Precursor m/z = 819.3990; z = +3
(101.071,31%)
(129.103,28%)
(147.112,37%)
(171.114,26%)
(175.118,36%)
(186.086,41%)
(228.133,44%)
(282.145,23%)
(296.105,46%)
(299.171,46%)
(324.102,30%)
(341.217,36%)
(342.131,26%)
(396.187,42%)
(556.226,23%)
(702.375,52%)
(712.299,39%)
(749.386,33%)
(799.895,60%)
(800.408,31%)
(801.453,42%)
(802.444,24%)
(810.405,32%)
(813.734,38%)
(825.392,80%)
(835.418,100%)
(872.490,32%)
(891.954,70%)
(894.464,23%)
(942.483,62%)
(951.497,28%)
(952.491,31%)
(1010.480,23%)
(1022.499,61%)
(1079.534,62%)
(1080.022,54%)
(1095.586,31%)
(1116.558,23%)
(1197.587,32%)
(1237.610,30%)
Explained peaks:
- y1 +R, 175.118
- y12++, 749.386
- y13++ +T, 799.895
- y14++ +A, 835.418
- y15++ +L, 891.954
- y16++ +T, 942.483
- y17++ +C[Carbamidomethyl], 1022.499
- y18++ +N, 1079.534
- b2 +QG, 186.086
- b3 +L, 299.171
- b3-NH3, 282.145
- b4-NH3, 396.187
- b5-NH3, 556.226
- a1, 101.071
- p-NH3+++, 813.734
- internal GL, 171.114
- internal LN, 228.133
Rank 1: QGLNC[Carbamidomethyl]TLATGESLYNRNEFLR
Conf.: highly likely, 90%
Mods: carbamidomethylation on C5
Formula: C104H166N32O35S
Mass error: -6.6 ppm
Share of listed intensity explained: 50%
Bonds covered: 9 of 20
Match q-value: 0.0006
Precursor neutral mass: 2455.175 Da
Stretches of unproven order: Q1-G2, G10-L20

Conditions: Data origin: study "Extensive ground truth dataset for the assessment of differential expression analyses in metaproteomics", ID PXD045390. The protease here was trypsin. Mass spectrometer Orbitrap Exploris 480, fragmentation HCD.